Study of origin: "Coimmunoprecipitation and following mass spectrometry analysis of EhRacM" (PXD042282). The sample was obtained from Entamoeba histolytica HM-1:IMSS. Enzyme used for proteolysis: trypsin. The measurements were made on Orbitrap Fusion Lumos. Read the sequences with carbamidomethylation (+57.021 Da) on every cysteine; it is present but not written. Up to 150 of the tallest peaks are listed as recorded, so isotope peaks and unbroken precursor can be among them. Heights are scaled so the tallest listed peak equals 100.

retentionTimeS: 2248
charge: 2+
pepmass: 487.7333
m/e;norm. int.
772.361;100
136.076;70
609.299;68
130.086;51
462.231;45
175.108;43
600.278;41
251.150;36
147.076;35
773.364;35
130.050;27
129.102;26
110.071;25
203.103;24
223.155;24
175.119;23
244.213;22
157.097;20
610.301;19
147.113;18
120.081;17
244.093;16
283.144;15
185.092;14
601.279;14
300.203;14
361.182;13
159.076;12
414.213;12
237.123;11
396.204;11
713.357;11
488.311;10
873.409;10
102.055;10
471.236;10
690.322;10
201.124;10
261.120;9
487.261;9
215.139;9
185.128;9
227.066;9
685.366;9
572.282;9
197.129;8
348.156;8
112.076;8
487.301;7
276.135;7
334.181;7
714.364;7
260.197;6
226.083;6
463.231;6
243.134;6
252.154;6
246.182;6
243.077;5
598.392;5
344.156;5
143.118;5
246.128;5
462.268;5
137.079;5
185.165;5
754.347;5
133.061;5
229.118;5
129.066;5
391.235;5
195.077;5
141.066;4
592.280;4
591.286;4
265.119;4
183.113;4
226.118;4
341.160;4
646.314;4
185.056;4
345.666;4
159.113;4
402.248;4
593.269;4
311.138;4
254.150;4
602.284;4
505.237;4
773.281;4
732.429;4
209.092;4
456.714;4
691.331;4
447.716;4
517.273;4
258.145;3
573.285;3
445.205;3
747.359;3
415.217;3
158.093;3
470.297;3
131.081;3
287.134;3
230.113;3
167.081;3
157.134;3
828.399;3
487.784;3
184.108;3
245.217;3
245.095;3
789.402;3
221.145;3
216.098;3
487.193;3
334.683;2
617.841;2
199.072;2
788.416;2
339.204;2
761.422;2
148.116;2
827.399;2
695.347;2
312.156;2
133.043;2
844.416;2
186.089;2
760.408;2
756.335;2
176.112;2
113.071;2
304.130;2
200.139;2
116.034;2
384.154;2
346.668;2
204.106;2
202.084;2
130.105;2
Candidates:
1. TTYFTGER (confidence 99%)
Chemical formula: C43H63N11O15; Calculated mass: 973.4505 Da; Error: +1.6 ppm; Bonds covered: 6 of 7; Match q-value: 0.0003; Source protein: WW domain-containing protein (EHI_068340, C4LU27); Taxon: Entamoeba histolytica
Peak identities:
175.119  y1 +R
361.182  y3 +GE
462.231  y4 +T
609.299  y5 +F
772.361  y6 +Y
873.409  y7 +T
203.103  b2 +TT
158.093  y1-NH3
287.134  y2-NH3
344.156  y3-NH3
445.205  y4-NH3
591.286  y5-H2O
754.347  y6-H2O
185.092  b2-H2O
348.156  b3-H2O
175.108  a2
102.055  Imm-E
120.081  Imm-F
136.076  Imm-Y
137.079  Imm-Y M+1
176.112  a2 M+1
204.106  b2 M+1
463.231  y4 M+1
610.301  y5 M+1
773.364  y6 M+1